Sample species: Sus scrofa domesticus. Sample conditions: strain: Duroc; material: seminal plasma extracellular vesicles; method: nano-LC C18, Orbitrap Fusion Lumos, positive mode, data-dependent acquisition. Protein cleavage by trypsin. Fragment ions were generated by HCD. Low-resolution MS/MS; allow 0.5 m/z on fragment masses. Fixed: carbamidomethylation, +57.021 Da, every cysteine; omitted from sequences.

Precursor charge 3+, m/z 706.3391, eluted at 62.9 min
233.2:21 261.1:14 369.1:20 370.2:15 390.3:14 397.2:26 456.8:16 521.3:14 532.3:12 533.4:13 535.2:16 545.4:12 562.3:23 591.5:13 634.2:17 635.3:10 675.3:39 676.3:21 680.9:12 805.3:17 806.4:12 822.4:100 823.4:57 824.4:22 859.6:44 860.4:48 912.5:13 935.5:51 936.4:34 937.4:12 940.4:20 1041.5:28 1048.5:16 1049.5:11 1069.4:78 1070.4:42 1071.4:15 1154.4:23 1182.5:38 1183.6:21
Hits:
* [Formyl]-DSGHPASPYEIIFLRDSQG (very low)
* DSGHPAS[Formyl]PYEIIFLRDSQG (very low)
The site of the modification is ambiguous.
Fragment annotation (best match):
233.2 21 ?
261.1 14 ?
369.1 20 ?
370.2 15 ?
390.3 14 ?
397.2 26 ?
456.8 16 ?
521.3 14 ?
532.3 12 ?
533.4 13 ?
535.2 16 b10^2
545.4 12 ?
562.3 23 y5
591.5 13 ?
634.2 17 ?
635.3 10 ?
675.3 39 y6
676.3 21 y6 isotope
680.9 12 ?
805.3 17 y7-NH3
806.4 12 ?
822.4 100 y7
823.4 57 y7 isotope
824.4 22 ?
859.6 44 ?
860.4 48 ?
912.5 13 ?
935.5 51 y8
936.4 34 y8 isotope
937.4 12 ?
940.4 20 b9
1041.5 28 ?
1048.5 16 y9
1049.5 11 y9 isotope
1069.4 78 b10
1070.4 42 b10 isotope
1071.4 15 ?
1154.4 23 ?
1182.5 38 b11
1183.6 21 b11 isotope